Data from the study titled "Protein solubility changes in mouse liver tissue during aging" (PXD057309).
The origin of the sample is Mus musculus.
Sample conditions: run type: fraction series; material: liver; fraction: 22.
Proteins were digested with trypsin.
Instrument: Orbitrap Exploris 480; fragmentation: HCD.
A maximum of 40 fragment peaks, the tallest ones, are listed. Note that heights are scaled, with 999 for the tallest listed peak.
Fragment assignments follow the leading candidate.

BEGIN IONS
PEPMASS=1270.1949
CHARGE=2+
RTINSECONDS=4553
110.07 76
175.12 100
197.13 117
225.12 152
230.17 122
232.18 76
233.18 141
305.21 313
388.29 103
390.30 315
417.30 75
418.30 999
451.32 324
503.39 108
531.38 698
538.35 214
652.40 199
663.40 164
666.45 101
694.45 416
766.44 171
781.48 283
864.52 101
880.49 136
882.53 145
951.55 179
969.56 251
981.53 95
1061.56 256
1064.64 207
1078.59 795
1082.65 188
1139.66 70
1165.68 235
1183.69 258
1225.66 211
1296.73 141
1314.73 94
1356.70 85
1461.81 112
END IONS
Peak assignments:
whole tag: 305.21
a1: 390.30
b1: 418.30
y1: 451.32
a2: 503.39
b2: 531.38
y2: 538.35
y3: 652.40
a3: 666.45
b3: 694.45
y4: 766.44
b4: 781.48
b5-H2O: 864.52
y5: 880.49
b5: 882.53
b6-H2O: 951.55
b6: 969.56
y6: 981.53
b7-H2O: 1064.64
y7: 1078.59
b7: 1082.65
b8-H2O: 1165.68
b8: 1183.69
y8: 1225.66
b9-H2O: 1296.73
b9: 1314.73
y9: 1356.70
b10: 1461.81
Candidate: (+304.21)-LIYSTSLTMFPTNNNSK(+304.21)
Match confidence: 99%
Elemental formula: C101[13C]14H185N23[15N]4O34S
Error: +4.1 ppm
Intensity explained: 84%
Cleavages seen: 16 of 16
Neutral mass: 2538.375 Da
Stretches of unproven order: none